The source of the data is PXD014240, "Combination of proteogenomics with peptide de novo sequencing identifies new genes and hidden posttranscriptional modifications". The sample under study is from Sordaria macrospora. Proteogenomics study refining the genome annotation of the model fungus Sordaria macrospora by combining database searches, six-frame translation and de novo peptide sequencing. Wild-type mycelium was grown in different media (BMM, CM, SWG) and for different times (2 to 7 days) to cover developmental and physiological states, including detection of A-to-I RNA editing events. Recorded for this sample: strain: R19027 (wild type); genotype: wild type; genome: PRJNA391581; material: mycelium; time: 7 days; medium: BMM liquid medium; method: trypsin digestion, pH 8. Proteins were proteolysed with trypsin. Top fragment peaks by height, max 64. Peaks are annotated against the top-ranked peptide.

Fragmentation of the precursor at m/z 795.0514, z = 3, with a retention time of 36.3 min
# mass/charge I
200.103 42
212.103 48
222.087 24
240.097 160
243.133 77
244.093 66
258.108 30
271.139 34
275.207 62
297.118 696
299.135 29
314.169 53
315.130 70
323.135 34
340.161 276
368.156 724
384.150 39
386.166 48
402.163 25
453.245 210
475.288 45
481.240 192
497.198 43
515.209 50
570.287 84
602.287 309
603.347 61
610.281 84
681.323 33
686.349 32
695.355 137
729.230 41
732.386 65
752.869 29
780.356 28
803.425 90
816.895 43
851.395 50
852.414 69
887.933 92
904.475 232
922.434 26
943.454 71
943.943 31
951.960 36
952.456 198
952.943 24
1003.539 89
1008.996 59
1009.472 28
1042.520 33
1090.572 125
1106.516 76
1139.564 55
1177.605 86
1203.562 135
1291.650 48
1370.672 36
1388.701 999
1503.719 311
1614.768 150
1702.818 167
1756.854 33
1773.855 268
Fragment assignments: 1388.70: y13, 368.16: b4, 297.12: b3, 1503.72: y14, 340.16: a4, 1773.86: y17, 904.48: y8, 453.25: a5, 481.24: b5, 1702.82: y16, 240.10: b2, 1614.77: y15-NH3, 1090.57: y10, 803.43: y7, 1003.54: y9, 1177.61: y11, 610.28: b6, 243.13: int. IE, 315.13: int. AQD, 244.09: int. QD, 732.39: y6, 275.21: y2, 603.35: y5, 314.17: int. AIE, 1291.65: y12, 386.17: int. AAQD, 212.10: a2, 475.29: y4, 200.10: int. AQ, 951.96: y18 2+, 271.14: int. AAQ, 681.32: b7, 686.35: y13-NH3 2+, 299.14: int. PNS, 222.09: b2-H2O
Leading candidate: [Gln->pyro-Glu]-QQGAIEAAQDPNSSVTAEQAEKK
Certainty: high
Modified residues: cyclisation to pyroglutamate on the N-terminus | Error: +1.0 ppm | Explained intensity: 75% | Source protein: Tricalbin (SMACR_02980, A0A8S8ZX74) | Protein positions: 12-34 | Taxon: Sordaria macrospora | Neutral mass: 2382.132 Da | Order not fixed by the main ion series: Q1-Q2, A8-Q9, A20-E21
Further peaks fit a co-eluting peptide: EQEPPSAAEDITM[Oxidation]R (2+, m/z 795.36): 258.11: b2, 780.36: y6, 851.40: y7, 922.43: y8, 1106.52: y10, 1203.56: y11